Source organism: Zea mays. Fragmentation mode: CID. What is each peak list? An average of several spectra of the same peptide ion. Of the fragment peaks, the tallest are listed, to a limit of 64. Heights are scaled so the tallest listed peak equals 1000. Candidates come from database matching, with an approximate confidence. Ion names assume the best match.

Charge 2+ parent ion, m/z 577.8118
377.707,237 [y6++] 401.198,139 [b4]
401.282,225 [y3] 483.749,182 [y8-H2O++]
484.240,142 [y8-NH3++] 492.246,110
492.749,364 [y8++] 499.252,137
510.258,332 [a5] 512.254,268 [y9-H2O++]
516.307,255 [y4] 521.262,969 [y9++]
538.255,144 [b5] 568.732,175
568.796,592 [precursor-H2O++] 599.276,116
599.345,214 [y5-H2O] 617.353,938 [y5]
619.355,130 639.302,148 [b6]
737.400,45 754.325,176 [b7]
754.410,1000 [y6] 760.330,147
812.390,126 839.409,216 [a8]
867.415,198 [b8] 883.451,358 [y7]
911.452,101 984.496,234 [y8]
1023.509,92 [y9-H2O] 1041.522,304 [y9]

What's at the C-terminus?
R, arginine.

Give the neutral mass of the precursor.
Using (m/z − 1.00728) × 2, the mass is 1153.609 Da.

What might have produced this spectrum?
{"IGTEHTDIIR": 0.99}

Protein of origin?
Sucrose synthase 1 (SH-1, P04712), residues 352 to 361.